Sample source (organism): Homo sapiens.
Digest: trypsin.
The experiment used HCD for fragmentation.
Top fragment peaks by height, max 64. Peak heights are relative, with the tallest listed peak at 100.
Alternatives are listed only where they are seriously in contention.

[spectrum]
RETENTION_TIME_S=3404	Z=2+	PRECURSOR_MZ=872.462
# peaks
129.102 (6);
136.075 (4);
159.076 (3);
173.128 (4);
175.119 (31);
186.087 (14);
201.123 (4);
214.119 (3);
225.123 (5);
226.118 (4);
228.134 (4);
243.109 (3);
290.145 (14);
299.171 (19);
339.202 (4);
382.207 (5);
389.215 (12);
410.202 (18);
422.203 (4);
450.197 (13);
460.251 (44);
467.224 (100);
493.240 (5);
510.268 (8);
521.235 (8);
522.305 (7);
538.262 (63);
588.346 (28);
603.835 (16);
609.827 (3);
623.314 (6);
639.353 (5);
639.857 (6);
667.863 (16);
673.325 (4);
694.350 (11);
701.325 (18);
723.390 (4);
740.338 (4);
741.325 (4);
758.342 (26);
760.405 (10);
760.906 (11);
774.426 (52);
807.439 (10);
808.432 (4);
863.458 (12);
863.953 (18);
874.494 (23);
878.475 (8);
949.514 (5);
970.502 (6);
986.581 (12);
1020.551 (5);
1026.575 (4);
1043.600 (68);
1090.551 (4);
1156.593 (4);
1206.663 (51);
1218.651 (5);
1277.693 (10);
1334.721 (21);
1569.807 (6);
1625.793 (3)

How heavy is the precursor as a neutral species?
It is 1742.909 Da, since (m/z − 1.00728) × 2 gives that value.

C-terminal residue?
R = arginine.

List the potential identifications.
  [-17.0265]-QLGQGAYGIVWKAVDR (prob. 99%)

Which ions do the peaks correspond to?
{"136.08": "immonium Y", "175.12": "y(1)", "186.09": "internal-GQ", "225.12": "b(2)", "243.11": "internal-GQG", "290.15": "y(2)", "299.17": "internal-LGQ", "382.21": "a(4)", "389.22": "y(3)", "410.20": "b(4)", "450.20": "b(5)-NH3", "460.25": "y(4)", "467.22": "b(5)", "510.27": "a(6)", "521.24": "b(6)-NH3", "522.31": "y(9)^2", "538.26": "b(6)", "588.35": "y(5)", "603.84": "y(10)^2", "639.35": "y(11)^2", "639.86": "y(11)^2+i", "667.86": "y(12)^2", "701.33": "b(7)", "740.34": "b(8)-H2O", "741.33": "b(8)-NH3", "758.34": "b(8)", "760.41": "y(14)^2", "760.91": "y(14)^2+i", "774.43": "y(6)", "808.43": "y(15)-NH3^2", "863.46": "p-H2O^2", "863.95": "p-NH3^2", "970.50": "b(10)", "986.58": "y(8)", "1026.58": "y(9)-NH3", "1043.60": "y(9)", "1206.66": "y(10)", "1277.69": "y(11)", "1334.72": "y(12)", "1569.81": "b(15)"}